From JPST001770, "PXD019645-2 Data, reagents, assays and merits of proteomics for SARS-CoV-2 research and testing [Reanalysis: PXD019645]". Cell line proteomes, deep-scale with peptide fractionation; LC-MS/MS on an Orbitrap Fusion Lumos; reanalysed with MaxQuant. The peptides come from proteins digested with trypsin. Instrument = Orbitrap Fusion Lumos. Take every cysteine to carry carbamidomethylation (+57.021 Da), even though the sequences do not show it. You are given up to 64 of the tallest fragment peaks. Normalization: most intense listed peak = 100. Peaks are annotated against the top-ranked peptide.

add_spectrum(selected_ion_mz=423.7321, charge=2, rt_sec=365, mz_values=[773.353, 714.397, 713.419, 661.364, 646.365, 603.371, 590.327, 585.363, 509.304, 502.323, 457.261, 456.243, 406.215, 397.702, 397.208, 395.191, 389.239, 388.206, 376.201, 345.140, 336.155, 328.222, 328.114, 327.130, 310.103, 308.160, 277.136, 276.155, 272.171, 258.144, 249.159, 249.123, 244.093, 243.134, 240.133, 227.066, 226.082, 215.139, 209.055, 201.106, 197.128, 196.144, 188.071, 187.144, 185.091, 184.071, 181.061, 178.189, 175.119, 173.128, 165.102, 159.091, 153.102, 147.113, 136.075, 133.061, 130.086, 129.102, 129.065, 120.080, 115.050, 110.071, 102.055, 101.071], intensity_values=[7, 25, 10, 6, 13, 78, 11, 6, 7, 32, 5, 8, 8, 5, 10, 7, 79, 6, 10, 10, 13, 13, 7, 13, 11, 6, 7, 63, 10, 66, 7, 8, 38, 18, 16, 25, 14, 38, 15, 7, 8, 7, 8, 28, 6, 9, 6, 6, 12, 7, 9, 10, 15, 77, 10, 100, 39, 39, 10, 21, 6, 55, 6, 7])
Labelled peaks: y1 147.11 | y2 276.16 | y3 389.24 | y4 502.32 | y5 603.37 | b2 244.09 | b3 345.14 | y1-H2O 129.10 | y1-NH3 130.09 | y2-H2O 258.14 | y5-H2O 585.36 | y6-H2O 713.42 | y6-NH3 714.40 | b2-H2O 226.08 | b2-NH3 227.07 | b3-H2O 327.13 | b3-NH3 328.11 | int(TI-CO) 187.14 | int(TI-H2O) 197.13 | int(TI) 215.14 | int(LE) 243.13 | int(TIL) 328.22 | imm Q 101.07 | imm E 102.06
Proposed peptide: DQTILEK
Match confidence: 50%
Other possibilities: DQTLIEK (50%)
I/L variants: identical fragment masses.